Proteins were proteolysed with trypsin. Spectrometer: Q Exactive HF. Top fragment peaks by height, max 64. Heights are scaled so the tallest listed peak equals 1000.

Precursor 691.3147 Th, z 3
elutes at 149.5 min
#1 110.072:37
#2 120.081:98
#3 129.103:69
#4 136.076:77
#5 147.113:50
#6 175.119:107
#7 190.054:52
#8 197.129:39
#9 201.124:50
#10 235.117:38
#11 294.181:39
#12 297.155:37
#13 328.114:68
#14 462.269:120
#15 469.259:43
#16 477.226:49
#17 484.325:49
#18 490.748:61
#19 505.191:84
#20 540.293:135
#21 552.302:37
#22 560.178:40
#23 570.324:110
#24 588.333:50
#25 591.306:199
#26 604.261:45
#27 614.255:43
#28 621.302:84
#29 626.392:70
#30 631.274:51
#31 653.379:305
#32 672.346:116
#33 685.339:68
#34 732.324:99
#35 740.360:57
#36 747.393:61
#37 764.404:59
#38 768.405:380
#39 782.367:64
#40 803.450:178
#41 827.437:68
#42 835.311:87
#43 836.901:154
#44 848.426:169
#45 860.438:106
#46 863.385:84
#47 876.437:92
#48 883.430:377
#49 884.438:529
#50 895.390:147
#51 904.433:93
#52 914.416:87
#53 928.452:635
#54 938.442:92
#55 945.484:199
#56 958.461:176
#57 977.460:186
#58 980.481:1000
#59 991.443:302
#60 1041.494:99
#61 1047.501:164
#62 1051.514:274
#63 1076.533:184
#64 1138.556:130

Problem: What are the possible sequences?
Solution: DAEDEKM(ox)VSAPDDLAFFR 99%

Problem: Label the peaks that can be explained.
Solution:
175.119 → y1+
469.259 → y3+
540.293 → y4+
653.379 → y5+
768.405 → y6+
883.430 → y7+
980.481 → y8+
490.748 → y8++
1051.514 → y9+
1138.556 → y10+
560.178 → b5+
835.311 → b7+
328.114 → int(PDD)
120.081 → imm. F